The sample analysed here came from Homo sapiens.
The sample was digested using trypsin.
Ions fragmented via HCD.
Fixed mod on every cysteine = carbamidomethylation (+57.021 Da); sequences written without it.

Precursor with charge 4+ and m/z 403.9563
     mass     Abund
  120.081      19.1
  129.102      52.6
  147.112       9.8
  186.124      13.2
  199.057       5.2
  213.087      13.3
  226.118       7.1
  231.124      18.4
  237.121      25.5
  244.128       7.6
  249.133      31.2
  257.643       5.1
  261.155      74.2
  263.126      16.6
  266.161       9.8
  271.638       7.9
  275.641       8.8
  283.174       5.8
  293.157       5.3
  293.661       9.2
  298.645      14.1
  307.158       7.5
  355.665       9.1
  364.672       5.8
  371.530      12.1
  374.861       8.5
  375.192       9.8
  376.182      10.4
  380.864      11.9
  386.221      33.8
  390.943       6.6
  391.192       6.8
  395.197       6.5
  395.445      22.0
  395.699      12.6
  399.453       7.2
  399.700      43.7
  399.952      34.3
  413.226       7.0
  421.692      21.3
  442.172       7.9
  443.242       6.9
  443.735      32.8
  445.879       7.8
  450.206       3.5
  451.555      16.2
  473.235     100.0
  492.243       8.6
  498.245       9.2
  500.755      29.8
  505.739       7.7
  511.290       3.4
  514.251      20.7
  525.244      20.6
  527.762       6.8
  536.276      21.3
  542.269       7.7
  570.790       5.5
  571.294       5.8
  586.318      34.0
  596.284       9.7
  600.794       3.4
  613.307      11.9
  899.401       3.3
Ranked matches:
#1 KHFEANN[Deamidated]GKLPDNK 0.70
#2 KHFEAN[Deamidated]NGKLPDNK 0.30
From protein: Leucine--tRNA ligase, cytoplasmic (LARS1, Q9P2J5) | Protein positions: 957-970 | Organism: Homo sapiens | Precursor neutral mass: 1611.796 Da
Peaks accounted for for the first candidate: imm F (120.081); y1-H2O (129.102); y1 (147.112); int GK (186.124); int PD (213.087); y4²⁺ (237.121); y2-NH3 (244.128); b2-NH3 (249.133); y2 (261.155); b4-NH3²⁺ (263.126); b2 (266.161); b4²⁺ (271.638); y5²⁺ (293.661); b5-NH3²⁺ (298.645); b5²⁺ (307.158); b6-NH3²⁺ (355.665); y3 (376.182); b10³⁺ (380.864); y7²⁺ (386.221); parent-H2O⁴⁺ (399.453); parent-NH3⁴⁺ (399.700); parent-NH3⁴⁺ isotope (399.952); b3 (413.226); b7²⁺ (421.692); y8²⁺ (443.735); b8²⁺ (450.206); b12³⁺ (451.555); y4 (473.235); y9-NH3²⁺ (492.243); y9²⁺ (500.755); b9-NH3²⁺ (505.739); b9²⁺ (514.251); b4-NH3 (525.244); y10-NH3²⁺ (527.762); y10²⁺ (536.276); b4 (542.269); b10²⁺ (570.790); b10²⁺ isotope (571.294); y5 (586.318); b5-NH3 (596.284); y11²⁺ (600.794); b5 (613.307); b8 (899.401)